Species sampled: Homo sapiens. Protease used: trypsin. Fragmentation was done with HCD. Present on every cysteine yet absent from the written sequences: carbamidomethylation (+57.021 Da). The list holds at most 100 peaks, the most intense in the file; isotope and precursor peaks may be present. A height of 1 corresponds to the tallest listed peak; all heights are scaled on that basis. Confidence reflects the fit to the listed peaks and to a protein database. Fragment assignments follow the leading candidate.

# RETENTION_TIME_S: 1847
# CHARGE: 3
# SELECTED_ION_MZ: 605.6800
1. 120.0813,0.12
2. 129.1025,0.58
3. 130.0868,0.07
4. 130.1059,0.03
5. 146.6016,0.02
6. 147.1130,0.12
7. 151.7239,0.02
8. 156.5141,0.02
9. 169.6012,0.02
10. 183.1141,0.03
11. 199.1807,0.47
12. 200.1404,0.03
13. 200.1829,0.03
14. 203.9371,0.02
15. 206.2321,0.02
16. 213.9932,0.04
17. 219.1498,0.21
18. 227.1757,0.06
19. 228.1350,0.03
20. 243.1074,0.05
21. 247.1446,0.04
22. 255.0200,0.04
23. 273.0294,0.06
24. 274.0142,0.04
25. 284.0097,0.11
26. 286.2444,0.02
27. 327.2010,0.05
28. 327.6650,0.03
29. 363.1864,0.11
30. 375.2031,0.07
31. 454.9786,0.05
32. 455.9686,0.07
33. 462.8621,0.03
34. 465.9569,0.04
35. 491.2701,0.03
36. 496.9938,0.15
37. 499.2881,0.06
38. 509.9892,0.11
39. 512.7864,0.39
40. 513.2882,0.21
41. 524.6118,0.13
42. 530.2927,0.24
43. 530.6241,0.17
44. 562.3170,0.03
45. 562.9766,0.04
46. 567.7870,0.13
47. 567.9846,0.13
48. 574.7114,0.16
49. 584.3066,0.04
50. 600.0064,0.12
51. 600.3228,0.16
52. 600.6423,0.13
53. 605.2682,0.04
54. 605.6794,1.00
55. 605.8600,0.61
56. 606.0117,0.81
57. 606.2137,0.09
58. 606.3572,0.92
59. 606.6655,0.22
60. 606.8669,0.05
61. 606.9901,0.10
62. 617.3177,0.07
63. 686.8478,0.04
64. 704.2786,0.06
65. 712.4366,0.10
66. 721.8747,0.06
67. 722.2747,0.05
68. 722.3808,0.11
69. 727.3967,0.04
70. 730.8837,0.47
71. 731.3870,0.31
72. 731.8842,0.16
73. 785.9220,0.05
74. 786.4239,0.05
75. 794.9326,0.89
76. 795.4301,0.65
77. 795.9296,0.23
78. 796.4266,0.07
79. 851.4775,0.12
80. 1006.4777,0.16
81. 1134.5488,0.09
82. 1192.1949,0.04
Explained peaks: 605.6794 prec^3+, 794.9326 y_13^2+, 606.0117 prec^3+ isotope, 795.4301 y_13^2+ isotope, 129.1025 y_1-H2O, 199.1807 a_2, 730.8837 y_12^2+, 731.3870 y_12^2+ isotope, 530.2927 y_13^3+, 795.9296 y_13^2+ 2nd isotope, 530.6241 y_13^3+ isotope, 1006.4777 y_8, 731.8842 y_12^2+ 2nd isotope, 567.7870 y_9^2+, 567.9846 y_14^3+, 600.0064 prec-NH3^3+, 851.4775 y_14^2+, 147.1130 y_1, 722.3808 y_12-NH3^2+, 363.1864 y_3, 1134.5488 y_9, 796.4266 y_13^2+ 3rd isotope, 617.3177 y_10^2+, 130.0868 y_1-NH3, 227.1757 b_2, 721.8747 y_12-H2O^2+, 785.9220 y_13-H2O^2+, 327.2010 int. NLV, 786.4239 y_13-H2O^2+ isotope, 200.1829 a_2 isotope, 228.1350 int. NL, 130.1059 y_1-H2O isotope, 200.1404 int. NL-CO
Best candidate: LIKNLVKEEQEKSEK, high
Modified residues: none
Precursor error: +1.8 ppm
Intensity explained: 59%
Bonds covered: 8 of 14
Neutral mass: 1814.018 Da